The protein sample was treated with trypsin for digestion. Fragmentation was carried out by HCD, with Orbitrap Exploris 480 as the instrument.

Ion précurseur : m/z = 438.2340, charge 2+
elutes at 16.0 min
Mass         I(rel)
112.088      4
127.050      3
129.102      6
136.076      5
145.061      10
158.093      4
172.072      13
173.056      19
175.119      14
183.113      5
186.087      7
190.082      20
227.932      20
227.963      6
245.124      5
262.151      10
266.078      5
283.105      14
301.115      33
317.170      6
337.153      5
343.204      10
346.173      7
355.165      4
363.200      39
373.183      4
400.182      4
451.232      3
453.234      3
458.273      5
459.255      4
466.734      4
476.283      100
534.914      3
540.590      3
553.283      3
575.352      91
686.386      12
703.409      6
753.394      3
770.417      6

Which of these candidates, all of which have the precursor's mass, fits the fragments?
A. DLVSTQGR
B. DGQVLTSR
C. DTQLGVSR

Option B: DGQVLTSR. b and y ions matched: 1 for A, 9 for B and 2 for C.

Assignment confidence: 0.99
Labelled peaks: {"imm. R-NH3": 112.088, "a2": 145.061, "y1-NH3": 158.093, "b2": 173.056, "y1": 175.119, "internal-GQ": 186.087, "y2-NH3": 245.124, "y2": 262.151, "b3-H2O": 283.105, "b3": 301.115, "y6-H2O^2+": 343.204, "y3-NH3": 346.173, "y3": 363.200, "b4": 400.182, "y4-H2O": 458.273, "y4-NH3": 459.255, "y4": 476.283, "y5": 575.352, "y6-NH3": 686.386, "y6": 703.409}